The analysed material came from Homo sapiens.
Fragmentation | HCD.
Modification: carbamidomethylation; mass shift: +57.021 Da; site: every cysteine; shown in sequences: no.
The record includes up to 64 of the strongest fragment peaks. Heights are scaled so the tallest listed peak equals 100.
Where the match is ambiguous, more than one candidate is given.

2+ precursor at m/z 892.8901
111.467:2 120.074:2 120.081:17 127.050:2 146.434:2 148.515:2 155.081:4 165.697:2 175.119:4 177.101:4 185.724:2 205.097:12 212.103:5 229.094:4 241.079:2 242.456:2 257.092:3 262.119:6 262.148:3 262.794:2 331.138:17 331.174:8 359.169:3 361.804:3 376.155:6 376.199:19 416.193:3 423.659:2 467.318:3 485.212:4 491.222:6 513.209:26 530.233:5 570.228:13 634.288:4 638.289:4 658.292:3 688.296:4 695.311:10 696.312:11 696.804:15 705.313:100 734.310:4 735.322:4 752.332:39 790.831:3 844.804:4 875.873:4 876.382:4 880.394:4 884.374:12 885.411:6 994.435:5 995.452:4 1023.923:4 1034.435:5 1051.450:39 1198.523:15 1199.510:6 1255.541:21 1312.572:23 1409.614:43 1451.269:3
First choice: FGGNPGGFGNQGGFGN(+0.98)SRG
Chance of being right: 98%
Modifications: deamidation on N16
Elemental formula: C76H105N25O26
Monoisotopic mass: 1783.7663 Da
Precursor error: -0.3 ppm
Species: Homo sapiens
Neutral mass: 1783.766 Da
Order taken from the database: F1-G2, G15-G19
Assignments: 705.313 -> y15 2+; 1409.614 -> y15; 752.332 -> y8; 1051.450 -> y11; 513.209 -> b6-NH3; 1312.572 -> y14; 1255.541 -> y13; 120.081 -> F immonium; 696.804 -> y15-NH3 2+; 1198.523 -> y12; 570.228 -> b7-NH3; 205.097 -> b2; 884.374 -> parent-NH3 2+; 696.312 -> y15-H2O 2+; 695.311 -> y7; 491.222 -> y5; 262.119 -> b3; 994.435 -> y10; 530.233 -> b6; 1034.435 -> y11-NH3; 212.103 -> internal NP; 880.394 -> y9; 638.289 -> y6; 177.101 -> a2; 155.081 -> internal PG; 734.310 -> y8-H2O; 229.094 -> internal GGN; 416.193 -> y4-H2O; 359.169 -> internal N(+0.98)SR